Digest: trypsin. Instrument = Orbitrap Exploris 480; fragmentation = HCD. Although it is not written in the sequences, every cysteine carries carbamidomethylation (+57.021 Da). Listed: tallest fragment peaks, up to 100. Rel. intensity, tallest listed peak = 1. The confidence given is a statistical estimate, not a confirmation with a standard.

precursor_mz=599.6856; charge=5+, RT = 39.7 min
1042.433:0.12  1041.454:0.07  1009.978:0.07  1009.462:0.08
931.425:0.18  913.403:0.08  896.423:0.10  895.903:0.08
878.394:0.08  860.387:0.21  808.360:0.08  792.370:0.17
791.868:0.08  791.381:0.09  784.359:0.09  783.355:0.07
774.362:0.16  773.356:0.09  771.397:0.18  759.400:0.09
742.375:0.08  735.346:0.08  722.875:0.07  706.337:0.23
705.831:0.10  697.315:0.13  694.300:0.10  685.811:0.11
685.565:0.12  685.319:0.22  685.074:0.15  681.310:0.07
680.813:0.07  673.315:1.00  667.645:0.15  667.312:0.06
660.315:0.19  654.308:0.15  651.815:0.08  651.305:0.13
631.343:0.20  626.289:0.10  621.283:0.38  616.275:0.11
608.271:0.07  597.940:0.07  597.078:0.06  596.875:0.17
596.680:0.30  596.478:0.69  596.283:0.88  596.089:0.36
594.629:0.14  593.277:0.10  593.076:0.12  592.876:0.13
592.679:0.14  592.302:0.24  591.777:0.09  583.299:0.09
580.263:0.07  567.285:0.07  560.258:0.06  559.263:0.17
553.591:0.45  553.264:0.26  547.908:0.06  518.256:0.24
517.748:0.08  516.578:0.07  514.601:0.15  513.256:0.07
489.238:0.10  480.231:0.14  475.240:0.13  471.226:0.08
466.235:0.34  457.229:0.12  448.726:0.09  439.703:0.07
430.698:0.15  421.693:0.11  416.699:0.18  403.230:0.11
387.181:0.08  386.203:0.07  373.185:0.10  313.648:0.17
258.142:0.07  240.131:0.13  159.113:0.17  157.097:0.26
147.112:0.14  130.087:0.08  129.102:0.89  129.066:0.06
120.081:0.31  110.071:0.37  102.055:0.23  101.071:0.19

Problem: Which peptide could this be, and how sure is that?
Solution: EKDRDFSVGVADQHQQEEHQLDQQK, probability 0.99

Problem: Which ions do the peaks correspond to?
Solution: 101.071 immonium Q, 102.055 a1, 110.071 immonium H, 120.081 immonium F, 129.102 y1-18, 130.087 y1-17, 147.112 y1, 157.097 int(VG), 240.131 b2-18, 258.142 b2, 313.648 b5-18^2, 386.203 y3-17, 387.181 b6-18^2, 403.230 y3, 430.698 b7-18^2, 439.703 b7^2, 448.726 y7^2, 480.231 b8-18^2, 489.238 b8^2, 513.256 y8^2, 516.578 y12^3, 517.748 b9^2, 518.256 y4, 559.263 y13^3, 567.285 b10^2, 596.089 precursor-18^5, 596.283 precursor-17^5, 596.478 precursor-17^5 iso1, 596.680 precursor-17^5 iso2, 596.875 precursor-17^5 iso3, 621.283 y15^3, 626.289 b5-18, 631.343 y5, 651.305 b12-18^2, 654.308 y16^3, 660.315 b12^2, 673.315 y17^3, 697.315 y11-17^2, 705.831 y11^2, 706.337 y18^3, 735.346 y19^3, 742.375 y6-17, 759.400 y6, 773.356 b6-18, 774.362 y12^2, 860.387 b7-18, 878.394 b7, 895.903 y14^2, 931.425 y15^2, 1009.462 y17^2, 1041.454 b18-17^2

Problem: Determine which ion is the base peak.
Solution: m/z 673.315, ion y17^3, the last 17 residues (GVADQHQQEEHQLDQQK), charge 3+.

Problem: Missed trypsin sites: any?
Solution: Cleavage did not occur after K2 and R4; the total is 2.

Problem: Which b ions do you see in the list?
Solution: b2, b7, b8, b9, b10 and b12.